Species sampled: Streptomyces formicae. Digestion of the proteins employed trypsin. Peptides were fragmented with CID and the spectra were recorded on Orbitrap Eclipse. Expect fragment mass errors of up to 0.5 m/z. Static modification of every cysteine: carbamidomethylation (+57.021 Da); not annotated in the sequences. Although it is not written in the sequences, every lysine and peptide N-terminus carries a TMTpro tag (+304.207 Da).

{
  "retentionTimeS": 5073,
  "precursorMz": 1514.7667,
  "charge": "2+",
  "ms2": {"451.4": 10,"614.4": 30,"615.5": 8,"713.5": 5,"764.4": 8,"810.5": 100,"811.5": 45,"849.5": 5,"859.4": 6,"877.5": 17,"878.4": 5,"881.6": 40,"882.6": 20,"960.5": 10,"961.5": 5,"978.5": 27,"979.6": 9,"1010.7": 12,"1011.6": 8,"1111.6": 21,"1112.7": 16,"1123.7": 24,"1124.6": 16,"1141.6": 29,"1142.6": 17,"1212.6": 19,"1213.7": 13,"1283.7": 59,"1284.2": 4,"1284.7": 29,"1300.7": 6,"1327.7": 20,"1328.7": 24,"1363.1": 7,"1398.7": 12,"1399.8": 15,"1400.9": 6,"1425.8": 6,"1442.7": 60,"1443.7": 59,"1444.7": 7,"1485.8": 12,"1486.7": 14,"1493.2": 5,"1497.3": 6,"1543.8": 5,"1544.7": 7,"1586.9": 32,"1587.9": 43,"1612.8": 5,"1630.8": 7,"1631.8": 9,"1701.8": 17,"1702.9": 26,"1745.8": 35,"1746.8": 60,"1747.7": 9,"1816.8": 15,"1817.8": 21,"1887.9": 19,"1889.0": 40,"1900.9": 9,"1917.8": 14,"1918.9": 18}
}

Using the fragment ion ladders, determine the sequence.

With m/z 1514.7667 and charge 2+, the precursor has a neutral mass of 3027.519 Da.

Reading the y ions from the C-terminus, with water plus a proton (19.018) as the start:
y1 451.4: +432.4 = K(+304.21)
y2 614.4: +163.0 = Y
y3 713.5: +99.1 = V
y4 810.5: +97.0 = P
y5 881.6: +71.1 = A
y6 1010.7: +129.1 = E
y7 1111.6: +100.9 = T
y8 1212.6: +101.0 = T
y9 1283.7: +71.1 = A
y10 1398.7: +115.0 = D
y11 1485.8: +87.1 = S
y12 1586.9: +101.1 = T
y13 1701.8: +114.9 = D
y14 1887.9: +186.1 = W
Beyond the last y ion, up to the whole peptide (MH+): 1140.6 = residues not identified by this step

b series | from N-terminus | start H+ (1.007):
b? 764.4: +763.4 = residues not identified by this step
b? 877.5: +113.1 = L/I
b? 978.5: +101.0 = T
b? 1141.6: +163.1 = Y
b? 1327.7: +186.1 = W
b? 1442.7: +115.0 = D
b? 1543.8: +101.1 = T
b? 1630.8: +87.0 = S
b? 1745.8: +115.0 = D
b? 1816.8: +71.0 = A
b? 1917.8: +101.0 = T

Combined: [763.4]LTYWDTSDATTEAPVYK. These steps give only the mass of each gap. L = Leu or Ile.

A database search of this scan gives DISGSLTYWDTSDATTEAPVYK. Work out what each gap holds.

763.4 Da is [TMTpro]-DISGS, whose residues add up to 763.404.
Its calculated mass is 3027.521 Da, and the precursor gives 3027.519.

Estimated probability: 0.99
Annotated peaks: y1 (451.4), y2 (614.4), y2 iso1 (615.5), y3 (713.5), b5 (764.4), y4 (810.5), y4 iso1 (811.5), a6 (849.5), b6-H2O (859.4), b6 (877.5), b6 iso1 (878.4), y5 (881.6), y5 iso1 (882.6), b7-H2O (960.5), b7 (978.5), b7 iso1 (979.6), y6 (1010.7), y6 iso1 (1011.6), y7 (1111.6), y7 iso1 (1112.7), b8-H2O (1123.7), b8-H2O iso1 (1124.6), b8 (1141.6), b8 iso1 (1142.6), y8 (1212.6), y8 iso1 (1213.7), y9 (1283.7), b9 (1327.7), y10 (1398.7), b10-NH3 (1425.8), b10 (1442.7), b10 iso1 (1443.7), y11 (1485.8), y11 iso1 (1486.7), b11 (1543.8), y12 (1586.9), b12-H2O (1612.8), b12 (1630.8), b12 iso1 (1631.8), y13 (1701.8), b13 (1745.8), b14 (1816.8), y14 (1887.9), b15 (1917.8), b15 iso1 (1918.9)